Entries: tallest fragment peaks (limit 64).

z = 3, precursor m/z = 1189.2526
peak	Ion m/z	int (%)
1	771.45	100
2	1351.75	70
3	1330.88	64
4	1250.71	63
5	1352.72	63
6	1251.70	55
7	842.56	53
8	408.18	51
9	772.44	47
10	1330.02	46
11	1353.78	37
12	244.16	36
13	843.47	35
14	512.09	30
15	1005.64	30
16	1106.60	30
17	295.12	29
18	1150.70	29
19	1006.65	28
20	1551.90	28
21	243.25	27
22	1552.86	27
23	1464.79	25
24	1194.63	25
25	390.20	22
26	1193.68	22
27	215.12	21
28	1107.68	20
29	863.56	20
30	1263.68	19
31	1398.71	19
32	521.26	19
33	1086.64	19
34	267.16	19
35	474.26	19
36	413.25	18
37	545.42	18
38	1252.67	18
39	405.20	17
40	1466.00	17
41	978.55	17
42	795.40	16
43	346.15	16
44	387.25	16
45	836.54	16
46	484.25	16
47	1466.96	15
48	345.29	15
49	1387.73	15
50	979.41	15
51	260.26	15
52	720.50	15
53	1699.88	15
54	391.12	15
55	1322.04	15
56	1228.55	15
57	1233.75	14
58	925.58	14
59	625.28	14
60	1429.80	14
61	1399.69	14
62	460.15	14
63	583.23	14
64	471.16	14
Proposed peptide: MFIIDKVDGDIC(triox)LLNEFSITGSTYAPEGEVLK (confidence 0.30)
Measured neutral mass: 3564.736 Da
Peak identities: 243.25 [y2-NH3]; 260.26 [y2]; 545.42 [y5]; 720.50 [a6]; 771.45 [y7]; 772.44 [y7 M+1]; 842.56 [y8]; 843.47 [y8 M+1]; 925.58 [b16-H2O^2]; 1005.64 [y9]; 1106.60 [y10]; 1107.68 [y10 M+1]; 1193.68 [y11]; 1233.75 [y12-NH3]; 1250.71 [y12]; 1251.70 [y12 M+1]; 1351.75 [y13]; 1352.72 [y13 M+1]; 1398.71 [b12]; 1399.69 [b12 M+1]; 1464.79 [y14]; 1551.90 [y15]; 1552.86 [y15 M+1]

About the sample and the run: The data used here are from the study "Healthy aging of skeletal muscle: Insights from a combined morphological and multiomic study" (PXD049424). Derived from Homo sapiens. Sample details: material: skeletal muscle biopsy; clinical group: healthy (no neuromuscular disorder); extract: whole tissue protein lysate, tryptic digest. Proteins were proteolysed with trypsin. Note that the data were acquired on Orbitrap Fusion Lumos with HCD fragmentation. Fragment tolerance: 0.5 m/z.